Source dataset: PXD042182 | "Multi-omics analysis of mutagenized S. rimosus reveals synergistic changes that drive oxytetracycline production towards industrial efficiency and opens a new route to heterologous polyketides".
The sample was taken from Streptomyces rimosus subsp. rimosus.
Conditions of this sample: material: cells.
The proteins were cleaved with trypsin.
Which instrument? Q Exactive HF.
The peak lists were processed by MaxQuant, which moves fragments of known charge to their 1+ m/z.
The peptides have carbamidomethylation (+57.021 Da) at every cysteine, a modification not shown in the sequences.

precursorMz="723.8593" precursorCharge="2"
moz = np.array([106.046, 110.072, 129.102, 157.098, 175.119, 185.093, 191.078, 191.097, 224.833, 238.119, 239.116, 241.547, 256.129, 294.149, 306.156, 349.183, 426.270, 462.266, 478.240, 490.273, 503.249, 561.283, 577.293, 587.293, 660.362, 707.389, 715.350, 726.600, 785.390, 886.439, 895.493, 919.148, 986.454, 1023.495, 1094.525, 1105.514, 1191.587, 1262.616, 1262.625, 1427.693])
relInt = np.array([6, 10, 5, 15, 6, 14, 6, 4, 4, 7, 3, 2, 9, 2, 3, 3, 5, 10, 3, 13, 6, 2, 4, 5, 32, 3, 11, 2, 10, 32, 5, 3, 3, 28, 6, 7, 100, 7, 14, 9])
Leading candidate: SPAPAHTAHDISSR (confidence 99%)
Molecular formula: C60H95N21O21 | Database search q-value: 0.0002 | Source protein: DUF6895 domain-containing protein (SRIMR7_36805, A0ABY3ZC97) | Residues: 2-15 | Taxon: Streptomyces rimosus | Order not shown by the fragments: S1-P2, A8-H9
Identified fragments:
110.072,imm(H)
157.098,a2
175.119,y1
185.093,b2
238.119,b3-H2O
239.116,internal HT
256.129,b3
306.156,internal PAH
349.183,y3
462.266,y4
478.240,internal PAHTA
503.249,y9-H2O^2
561.283,b6
577.293,y5
587.293,y11-H2O^2
715.350,prec-NH3^2
785.390,y7
886.439,y8
1023.495,y9
1094.525,y10
1191.587,y11
1262.625,y12